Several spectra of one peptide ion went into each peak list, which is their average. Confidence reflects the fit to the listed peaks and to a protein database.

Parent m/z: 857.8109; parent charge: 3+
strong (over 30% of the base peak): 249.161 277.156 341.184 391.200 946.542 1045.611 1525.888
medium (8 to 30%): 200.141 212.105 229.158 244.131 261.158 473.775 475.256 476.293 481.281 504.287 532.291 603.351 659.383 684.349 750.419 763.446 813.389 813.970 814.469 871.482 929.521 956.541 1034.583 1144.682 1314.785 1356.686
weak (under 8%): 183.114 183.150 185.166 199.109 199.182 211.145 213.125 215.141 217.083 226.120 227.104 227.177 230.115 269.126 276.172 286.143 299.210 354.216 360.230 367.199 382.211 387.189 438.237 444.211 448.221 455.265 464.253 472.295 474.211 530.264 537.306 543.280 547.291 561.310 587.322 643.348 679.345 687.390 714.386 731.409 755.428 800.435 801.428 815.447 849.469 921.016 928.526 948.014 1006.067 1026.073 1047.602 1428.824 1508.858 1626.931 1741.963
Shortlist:
1) YINIGVAVDTPNGLVVPVFKDVNK [99%]
Modified residues: none
Molecular formula: C119H191N29O34
Explained intensity: 70%
Protein match: Dihydrolipoyllysine-residue acetyltransferase component of pyruvate dehydrogenase complex (aceF, P06959)
Residues: 493-516
Species: Escherichia coli
Residues whose order the peaks leave open: Y1-I2, G13-L14, P17-V18, N23-K24
Matched peaks: 199.109 TP internal, 212.105 PN internal, 217.083 DT internal, 244.131 y2-NH3, 249.161 a2, 261.158 y2, 269.126 PNG internal, 276.172 FK internal, 277.156 b2, 286.143 AVD internal, 360.230 y3, 367.199 y6-NH3++, 382.211 PNGL internal, 387.189 AVDT internal, 391.200 b3, 472.295 PVFK internal, 473.775 y8++, 475.256 y4, 476.293 a4, 481.281 PNGLV internal, 504.287 b4, 561.310 b5, 587.322 PVFKD internal, 603.351 y5, 643.348 b6-NH3, 714.386 b7-NH3, 731.409 b7, 750.419 y6, 763.446 y14++, 813.970 y15++, 814.469 y15++ isotope, 871.482 y16++, 921.016 y17++, 928.526 y8-H2O, 929.521 y8-NH3, 946.542 y8, 948.014 y18-NH3++, 956.541 y18++, 1006.067 y19++, 1026.073 y20-NH3++, 1034.583 y20++, 1045.611 y9, 1144.682 y10, 1314.785 y12, 1428.824 y13, 1525.888 y14, 1626.931 y15, 1741.963 y16

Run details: The sample was sourced from Escherichia coli. Fragmented using HCD.